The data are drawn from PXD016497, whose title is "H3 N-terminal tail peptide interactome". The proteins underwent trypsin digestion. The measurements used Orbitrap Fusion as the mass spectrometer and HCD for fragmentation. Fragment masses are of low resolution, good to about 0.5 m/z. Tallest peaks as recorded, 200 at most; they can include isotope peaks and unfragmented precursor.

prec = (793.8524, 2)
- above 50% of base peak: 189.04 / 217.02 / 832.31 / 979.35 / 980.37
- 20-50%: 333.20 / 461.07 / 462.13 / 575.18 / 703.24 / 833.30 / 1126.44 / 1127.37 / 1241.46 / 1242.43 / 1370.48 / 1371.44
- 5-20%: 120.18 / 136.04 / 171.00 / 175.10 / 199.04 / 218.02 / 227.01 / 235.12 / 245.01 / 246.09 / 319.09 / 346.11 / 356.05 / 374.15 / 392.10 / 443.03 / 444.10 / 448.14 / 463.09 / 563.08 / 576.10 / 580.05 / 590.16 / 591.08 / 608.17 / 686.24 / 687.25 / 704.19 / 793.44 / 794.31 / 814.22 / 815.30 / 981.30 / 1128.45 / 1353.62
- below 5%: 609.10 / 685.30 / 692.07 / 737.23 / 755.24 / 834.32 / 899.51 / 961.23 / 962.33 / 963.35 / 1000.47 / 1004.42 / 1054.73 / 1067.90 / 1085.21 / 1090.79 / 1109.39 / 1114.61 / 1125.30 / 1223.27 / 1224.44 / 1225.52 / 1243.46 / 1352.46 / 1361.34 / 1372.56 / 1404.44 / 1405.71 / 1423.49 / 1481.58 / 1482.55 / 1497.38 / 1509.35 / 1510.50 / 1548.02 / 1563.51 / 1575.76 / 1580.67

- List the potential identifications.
  SEEDFFEQLESAR
Confidence: 0.99

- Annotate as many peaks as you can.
  y1 (175.10), y2 (246.09), y3 (333.20), y4 (462.13), y5 (575.18), y6 (703.24), y7 (832.31), y8 (979.35), y9 (1126.44), y10 (1241.46), y11 (1370.48), b2 (217.02), b3 (346.11), b4 (461.07), b5 (608.17), b6 (755.24), y6-H2O (685.30), y6-NH3 (686.24), y7-H2O (814.22), y8-NH3 (962.33), y9-NH3 (1109.39), y11-H2O (1352.46), y12-H2O (1481.58), b2-H2O (199.04), b4-H2O (443.03), b5-H2O (590.16), b6-H2O (737.23), a2 (189.04), a5 (580.05), y4 13C (463.09), y5 13C (576.10), b5 13C (609.10), y6 13C (704.19), y7 13C (833.30), y8 13C (980.37), y9 13C (1127.37), y10 13C (1242.43)

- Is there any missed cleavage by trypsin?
  Zero.

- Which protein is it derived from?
  Methylcrotonoyl-CoA carboxylase subunit alpha, mitochondrial (mccc1.S, Q6GMB7), residues 214 to 226 (not unique: other genes encoding it, 1).

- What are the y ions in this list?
  y1, y2, y3, y4, y5, y6, y7, y8, y9, y10 and y11.

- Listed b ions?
  b2, b3, b4, b5 and b6.